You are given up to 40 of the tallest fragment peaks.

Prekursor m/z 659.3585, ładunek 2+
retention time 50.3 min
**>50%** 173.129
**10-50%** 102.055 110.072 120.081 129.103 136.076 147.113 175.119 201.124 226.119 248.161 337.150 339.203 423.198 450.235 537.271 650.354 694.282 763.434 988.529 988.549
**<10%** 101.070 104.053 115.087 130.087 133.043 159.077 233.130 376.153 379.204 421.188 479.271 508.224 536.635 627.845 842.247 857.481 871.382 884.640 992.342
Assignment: SLEPQIISAMTK
Match confidence: confident
Molecular formula: C57H100N14O19S; Precursor error: +1.1 ppm; Explained intensity: 65%; Bond coverage: 9 of 11; Source protein: WecB/TagA/CpsF family glycosyl transferase (TPE_1678, S5ZV82); Position in protein: 143-154
Peak labels: y1 at 147.113, y2 at 248.161, y3 at 379.204, y4 at 450.235, y5 at 537.271, y6 at 650.354, y7 at 763.434, y9 at 988.549, b2 at 201.124, y1-H2O at 129.103, y1-NH3 at 130.087, a2 at 173.129, SA internal at 159.077, PQ internal at 226.119, PQI internal at 339.203, immonium Q at 101.070, immonium E at 102.055, immonium M at 104.053

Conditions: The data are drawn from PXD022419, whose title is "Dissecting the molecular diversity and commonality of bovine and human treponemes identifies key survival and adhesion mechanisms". Recorded for this sample: organism: Treponema pedis; material: cell pellet. Peptides were produced with trypsin as the protease. Measurements were performed with Q Exactive as the instrument.